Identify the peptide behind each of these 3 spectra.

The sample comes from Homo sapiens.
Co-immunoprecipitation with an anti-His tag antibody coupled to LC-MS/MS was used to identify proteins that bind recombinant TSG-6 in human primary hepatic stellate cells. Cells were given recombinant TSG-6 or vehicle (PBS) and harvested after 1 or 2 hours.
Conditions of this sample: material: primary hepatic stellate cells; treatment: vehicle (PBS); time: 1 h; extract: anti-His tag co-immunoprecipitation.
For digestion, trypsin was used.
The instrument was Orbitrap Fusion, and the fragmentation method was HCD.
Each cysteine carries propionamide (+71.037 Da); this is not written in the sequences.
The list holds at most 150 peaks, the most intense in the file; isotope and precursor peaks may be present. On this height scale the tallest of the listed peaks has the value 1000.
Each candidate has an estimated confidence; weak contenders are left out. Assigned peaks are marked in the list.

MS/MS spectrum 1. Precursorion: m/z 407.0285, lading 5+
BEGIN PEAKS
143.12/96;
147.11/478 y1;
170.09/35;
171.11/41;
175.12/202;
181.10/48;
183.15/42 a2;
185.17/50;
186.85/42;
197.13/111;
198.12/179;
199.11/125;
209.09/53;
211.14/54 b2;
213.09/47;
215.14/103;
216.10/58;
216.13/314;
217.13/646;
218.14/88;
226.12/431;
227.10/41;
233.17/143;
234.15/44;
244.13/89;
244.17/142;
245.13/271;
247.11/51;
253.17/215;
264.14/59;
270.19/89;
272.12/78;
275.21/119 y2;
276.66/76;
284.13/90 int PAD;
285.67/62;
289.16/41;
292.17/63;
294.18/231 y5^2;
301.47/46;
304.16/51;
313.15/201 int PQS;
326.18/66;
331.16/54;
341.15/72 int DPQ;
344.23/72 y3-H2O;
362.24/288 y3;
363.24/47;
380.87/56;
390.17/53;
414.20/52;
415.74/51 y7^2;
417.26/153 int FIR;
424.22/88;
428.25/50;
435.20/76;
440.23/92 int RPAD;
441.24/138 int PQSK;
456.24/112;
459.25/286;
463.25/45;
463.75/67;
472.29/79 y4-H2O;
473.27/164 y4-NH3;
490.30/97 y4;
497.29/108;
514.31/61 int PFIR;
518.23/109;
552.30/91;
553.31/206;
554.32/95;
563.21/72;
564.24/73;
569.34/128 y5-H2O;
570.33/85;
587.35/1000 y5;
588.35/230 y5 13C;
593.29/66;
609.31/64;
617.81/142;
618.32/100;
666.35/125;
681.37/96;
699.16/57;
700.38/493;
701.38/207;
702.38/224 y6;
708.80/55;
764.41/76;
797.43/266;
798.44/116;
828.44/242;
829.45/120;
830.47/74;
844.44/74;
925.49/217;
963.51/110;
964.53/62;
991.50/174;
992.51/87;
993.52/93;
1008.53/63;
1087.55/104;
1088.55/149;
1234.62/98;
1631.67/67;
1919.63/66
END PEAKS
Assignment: IPFIRPADQYKDPQSKK (99%)
Protein: Unconventional myosin-VI (MYO6, Q9UM54); Position in protein: 1182-1198; Organism: Homo sapiens; Measured neutral mass: 2030.106 Da; Order not shown by the fragments: I1-P2, F3-Y10

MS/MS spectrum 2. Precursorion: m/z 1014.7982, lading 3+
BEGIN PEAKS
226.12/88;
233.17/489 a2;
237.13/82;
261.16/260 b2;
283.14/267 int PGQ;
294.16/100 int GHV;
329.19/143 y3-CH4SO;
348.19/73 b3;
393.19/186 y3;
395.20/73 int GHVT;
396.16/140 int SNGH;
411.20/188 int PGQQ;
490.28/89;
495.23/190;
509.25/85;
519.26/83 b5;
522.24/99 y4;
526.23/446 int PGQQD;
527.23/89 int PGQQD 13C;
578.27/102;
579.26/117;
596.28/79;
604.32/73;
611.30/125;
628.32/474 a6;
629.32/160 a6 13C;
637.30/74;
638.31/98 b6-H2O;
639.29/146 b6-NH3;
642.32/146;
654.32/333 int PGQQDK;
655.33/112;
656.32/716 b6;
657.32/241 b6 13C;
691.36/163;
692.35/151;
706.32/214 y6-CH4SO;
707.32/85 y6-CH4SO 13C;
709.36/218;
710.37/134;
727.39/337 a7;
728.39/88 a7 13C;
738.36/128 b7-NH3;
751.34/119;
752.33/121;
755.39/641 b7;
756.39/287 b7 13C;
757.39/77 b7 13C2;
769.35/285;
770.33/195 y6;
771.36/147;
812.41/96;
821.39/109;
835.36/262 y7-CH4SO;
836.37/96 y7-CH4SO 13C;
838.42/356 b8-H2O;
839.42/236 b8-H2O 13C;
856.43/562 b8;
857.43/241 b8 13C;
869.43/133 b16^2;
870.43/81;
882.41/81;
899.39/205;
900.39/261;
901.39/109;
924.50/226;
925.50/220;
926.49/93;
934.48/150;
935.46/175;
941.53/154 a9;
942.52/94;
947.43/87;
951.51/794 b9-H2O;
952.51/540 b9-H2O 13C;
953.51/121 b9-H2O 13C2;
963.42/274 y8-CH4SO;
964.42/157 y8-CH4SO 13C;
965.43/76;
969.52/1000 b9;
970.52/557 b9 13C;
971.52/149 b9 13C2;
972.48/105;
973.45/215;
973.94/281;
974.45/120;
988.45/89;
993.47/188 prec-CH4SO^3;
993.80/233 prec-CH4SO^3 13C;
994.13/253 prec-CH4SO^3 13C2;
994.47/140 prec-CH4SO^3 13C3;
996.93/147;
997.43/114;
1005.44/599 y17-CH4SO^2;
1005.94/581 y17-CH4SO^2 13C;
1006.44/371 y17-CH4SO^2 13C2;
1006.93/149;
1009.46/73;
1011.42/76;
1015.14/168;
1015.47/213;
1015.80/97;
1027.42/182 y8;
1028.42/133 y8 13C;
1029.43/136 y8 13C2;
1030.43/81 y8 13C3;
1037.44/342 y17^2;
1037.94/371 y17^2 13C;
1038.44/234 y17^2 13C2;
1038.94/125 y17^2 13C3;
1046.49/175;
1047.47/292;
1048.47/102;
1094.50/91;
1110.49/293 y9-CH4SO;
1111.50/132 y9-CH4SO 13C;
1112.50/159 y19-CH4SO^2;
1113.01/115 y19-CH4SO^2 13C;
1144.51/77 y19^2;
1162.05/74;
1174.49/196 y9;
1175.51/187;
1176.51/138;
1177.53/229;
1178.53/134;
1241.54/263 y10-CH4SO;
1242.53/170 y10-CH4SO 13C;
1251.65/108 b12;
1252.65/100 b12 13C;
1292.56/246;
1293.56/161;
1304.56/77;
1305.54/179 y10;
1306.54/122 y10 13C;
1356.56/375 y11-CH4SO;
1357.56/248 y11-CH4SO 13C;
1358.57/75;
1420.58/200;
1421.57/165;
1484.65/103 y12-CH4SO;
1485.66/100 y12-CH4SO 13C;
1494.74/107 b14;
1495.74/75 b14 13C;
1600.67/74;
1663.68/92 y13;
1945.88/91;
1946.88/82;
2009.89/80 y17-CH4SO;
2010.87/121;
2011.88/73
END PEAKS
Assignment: FLSNGHVTIPGQQDKDMFQETM(+15.99)EAM(+15.99)R (99%)
Protein: Myosin-9 (MYH9, P35579); Position in protein: 302-327; Organism: Homo sapiens; Measured neutral mass: 3041.373 Da; Order not shown by the fragments: F1-L2, N4-G5, P10-Q12, K15-D16, Q19-E20, T21-M22, A24-R26

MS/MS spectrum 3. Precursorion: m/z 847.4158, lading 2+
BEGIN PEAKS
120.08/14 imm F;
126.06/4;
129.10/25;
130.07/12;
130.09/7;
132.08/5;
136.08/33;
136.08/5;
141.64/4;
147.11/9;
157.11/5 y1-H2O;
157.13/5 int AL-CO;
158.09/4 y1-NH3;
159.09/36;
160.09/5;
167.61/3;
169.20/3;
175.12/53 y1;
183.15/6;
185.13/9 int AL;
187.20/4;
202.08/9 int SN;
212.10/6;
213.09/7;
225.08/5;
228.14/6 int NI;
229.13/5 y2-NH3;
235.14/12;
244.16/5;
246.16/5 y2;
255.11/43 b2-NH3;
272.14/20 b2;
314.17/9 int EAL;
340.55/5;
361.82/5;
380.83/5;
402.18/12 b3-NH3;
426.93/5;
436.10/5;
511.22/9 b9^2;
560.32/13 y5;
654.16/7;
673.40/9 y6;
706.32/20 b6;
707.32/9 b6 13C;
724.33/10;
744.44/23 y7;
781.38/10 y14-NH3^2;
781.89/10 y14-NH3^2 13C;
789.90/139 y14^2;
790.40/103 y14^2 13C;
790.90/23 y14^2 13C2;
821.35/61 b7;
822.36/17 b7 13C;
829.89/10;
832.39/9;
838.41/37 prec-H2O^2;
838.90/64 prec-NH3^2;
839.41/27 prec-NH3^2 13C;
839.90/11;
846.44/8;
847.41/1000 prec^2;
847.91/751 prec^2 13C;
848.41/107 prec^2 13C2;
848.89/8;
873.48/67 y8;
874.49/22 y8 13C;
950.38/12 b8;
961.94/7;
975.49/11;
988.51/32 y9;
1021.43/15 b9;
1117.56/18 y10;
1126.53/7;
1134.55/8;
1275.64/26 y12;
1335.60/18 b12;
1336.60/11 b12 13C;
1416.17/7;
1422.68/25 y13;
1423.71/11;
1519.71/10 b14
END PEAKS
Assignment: DRFSAEDEALSNIAR (99%)
Protein: Leucine-rich repeat flightless-interacting protein 2 (LRRFIP2, Q9Y608); Position in protein: 15-29; Organism: Homo sapiens; Measured neutral mass: 1692.817 Da; Order not shown by the fragments: S4-A5, S11-N12